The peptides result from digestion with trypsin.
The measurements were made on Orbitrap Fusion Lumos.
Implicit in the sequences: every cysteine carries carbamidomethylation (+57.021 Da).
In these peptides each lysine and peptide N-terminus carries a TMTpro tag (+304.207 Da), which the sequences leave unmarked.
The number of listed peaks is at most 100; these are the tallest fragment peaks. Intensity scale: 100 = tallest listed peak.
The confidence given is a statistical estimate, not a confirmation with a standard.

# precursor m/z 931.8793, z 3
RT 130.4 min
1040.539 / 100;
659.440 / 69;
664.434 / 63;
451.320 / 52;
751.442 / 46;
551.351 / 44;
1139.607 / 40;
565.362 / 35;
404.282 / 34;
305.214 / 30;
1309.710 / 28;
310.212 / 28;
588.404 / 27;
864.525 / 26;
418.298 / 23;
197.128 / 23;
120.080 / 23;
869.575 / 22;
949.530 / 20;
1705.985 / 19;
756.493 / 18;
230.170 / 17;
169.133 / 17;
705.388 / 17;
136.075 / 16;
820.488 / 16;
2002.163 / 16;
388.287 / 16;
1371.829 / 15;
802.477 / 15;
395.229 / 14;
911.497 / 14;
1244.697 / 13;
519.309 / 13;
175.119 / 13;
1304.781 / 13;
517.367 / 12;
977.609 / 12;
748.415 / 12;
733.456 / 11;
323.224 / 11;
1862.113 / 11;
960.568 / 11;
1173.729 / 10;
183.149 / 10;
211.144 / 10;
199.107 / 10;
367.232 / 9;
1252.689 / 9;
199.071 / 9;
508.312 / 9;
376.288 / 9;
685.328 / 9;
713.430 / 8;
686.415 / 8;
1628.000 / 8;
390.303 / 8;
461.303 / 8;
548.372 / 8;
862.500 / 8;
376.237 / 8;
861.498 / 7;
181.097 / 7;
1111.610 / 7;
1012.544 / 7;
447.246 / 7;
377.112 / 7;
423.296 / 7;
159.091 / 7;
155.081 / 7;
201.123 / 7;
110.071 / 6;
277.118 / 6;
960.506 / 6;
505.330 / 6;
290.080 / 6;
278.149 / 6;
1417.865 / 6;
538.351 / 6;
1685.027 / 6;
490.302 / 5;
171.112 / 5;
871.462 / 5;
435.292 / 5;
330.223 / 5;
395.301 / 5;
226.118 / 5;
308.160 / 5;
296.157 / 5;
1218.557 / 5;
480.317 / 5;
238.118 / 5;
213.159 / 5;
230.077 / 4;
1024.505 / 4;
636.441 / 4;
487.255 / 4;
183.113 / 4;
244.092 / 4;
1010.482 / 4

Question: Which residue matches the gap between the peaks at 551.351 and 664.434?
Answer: Difference 113.083, in line with leucine or isoleucine (L/I) (residue mass 113.084).

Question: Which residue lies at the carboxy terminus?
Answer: Lysine, K.

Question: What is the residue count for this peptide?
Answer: 19 residues long.

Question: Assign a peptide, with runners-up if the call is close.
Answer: VFLSCEVIGIPTPVLIWNK
Chance of being right: 99%
Other candidates: n/a

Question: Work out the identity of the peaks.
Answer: 1040.539: b(6) | 664.434: b(3) | 451.320: y(1) | 751.442: y(3) | 551.351: b(2) | 1139.607: b(7) | 565.362: y(2) | 404.282: b(1) | 305.214: tag ion | 1309.710: b(9) | 310.212: internal PVL | 864.525: y(4) | 197.128: internal PV | 120.080: immonium F | 169.133: internal PV-28 | 1371.829: y(9) | 395.229: internal PTPV | 911.497: b(5) | 977.609: y(5) | 733.456: b(4)-18 | 1173.729: y(7) | 183.149: internal IP-28 | 211.144: internal IP | 199.107: internal PT | 1252.689: b(8) | 508.312: internal PTPVL | 376.288: a(1) | 686.415: y(9)^2+ | 181.097: internal PT-18 | 1111.610: a(7) | 1012.544: a(6) | 377.112: internal SCE | 423.296: internal PVLI | 159.091: immonium W | 201.123: internal LS | 290.080: internal CE | 171.112: internal IG | 213.159: internal VI | 636.441: a(3) | 183.113: internal LS-18

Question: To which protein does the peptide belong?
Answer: Insulin-like growth factor-binding protein 7 (Igfbp7, Q61581), residues 176 to 194.